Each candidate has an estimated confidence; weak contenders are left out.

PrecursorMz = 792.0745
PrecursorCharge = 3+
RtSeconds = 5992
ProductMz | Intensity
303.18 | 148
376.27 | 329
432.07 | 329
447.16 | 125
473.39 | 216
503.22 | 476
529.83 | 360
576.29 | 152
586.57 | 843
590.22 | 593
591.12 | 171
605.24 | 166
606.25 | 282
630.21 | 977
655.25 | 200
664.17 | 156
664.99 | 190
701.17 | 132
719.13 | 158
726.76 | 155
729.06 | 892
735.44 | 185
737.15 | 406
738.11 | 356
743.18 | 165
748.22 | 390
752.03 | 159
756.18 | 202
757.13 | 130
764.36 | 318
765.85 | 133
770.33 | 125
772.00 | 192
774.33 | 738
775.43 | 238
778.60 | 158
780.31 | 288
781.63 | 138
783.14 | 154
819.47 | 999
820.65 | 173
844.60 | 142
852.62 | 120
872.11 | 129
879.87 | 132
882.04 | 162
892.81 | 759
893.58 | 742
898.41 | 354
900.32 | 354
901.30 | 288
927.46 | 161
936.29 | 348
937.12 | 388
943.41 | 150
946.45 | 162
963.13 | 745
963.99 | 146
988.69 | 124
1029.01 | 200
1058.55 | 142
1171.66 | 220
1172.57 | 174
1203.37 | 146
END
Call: (tmt)-TVTVWELISSEYFSAEQR, secure
Theoretical neutral mass: 2373.2055 Da | Precursor mass error: -1.6 ppm | Intensity explained: 44% | Backbone bonds with an ion: 8 of 17 | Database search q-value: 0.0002 | Precursor neutral mass: 2373.202 Da | Order not shown by the fragments: T1-W5, E6-L7, S9-E11, E16-R18
What each peak is:
y3 +EQR	432.07
y5 +SA	590.22
y6 +F	737.15
y7 +Y	900.32
y10 +SSE	1203.37
y13(2+) +ELI	780.31
b7	1058.55
b8 +I	1171.66
b12(2+)	819.47
b13(2+) +F	892.81
b14(2+) +S	936.29
b11-H2O(2+)	729.06
b15-H2O(2+)	963.13
y2 or a1	303.18
y4 or a3	503.22
b4 or b9(2+)	630.21
b6-H2O or b14-H2O(2+)	927.46
y5 iso1	591.12
b8 iso1	1172.57

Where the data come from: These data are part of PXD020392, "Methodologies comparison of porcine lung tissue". Sample from Sus scrofa domesticus. Recorded for this sample: material: lung tissue; tmt mix: control and hydrogen sulfide inhalation lung samples; fraction: fraction 4. The peptides result from digestion with trypsin. Instrument and fragmentation method: Orbitrap Fusion Lumos, CID. MS2 resolution: low (0.5 m/z tolerance).